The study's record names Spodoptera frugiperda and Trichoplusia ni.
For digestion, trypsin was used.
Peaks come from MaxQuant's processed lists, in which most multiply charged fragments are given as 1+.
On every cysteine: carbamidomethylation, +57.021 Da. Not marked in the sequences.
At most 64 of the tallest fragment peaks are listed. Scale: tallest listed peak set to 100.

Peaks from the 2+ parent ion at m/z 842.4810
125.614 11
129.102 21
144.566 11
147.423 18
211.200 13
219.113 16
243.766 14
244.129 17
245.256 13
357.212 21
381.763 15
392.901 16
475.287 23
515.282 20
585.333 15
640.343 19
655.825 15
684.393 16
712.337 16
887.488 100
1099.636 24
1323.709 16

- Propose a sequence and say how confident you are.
  KDIEVVLPSEVNITK
Probability correct: 99%
Alternative assignments: -

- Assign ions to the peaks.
  129.102: y1-H2O
244.129: b2
357.212: b3
475.287: y4
684.393: b6
887.488: y8
1099.636: y10
1323.709: b12

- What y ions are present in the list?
  y4, y8 and y10.

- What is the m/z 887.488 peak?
  It is y8 at m/z 887.488: the last 8 residues (PSEVNITK), charge 1+.

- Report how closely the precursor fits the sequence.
  The m/z calculates to 842.4800, so the error is +1.2 ppm.

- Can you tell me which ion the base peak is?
  Ion y8 is the peak at m/z 887.488: the last 8 residues (PSEVNITK), charge 1+.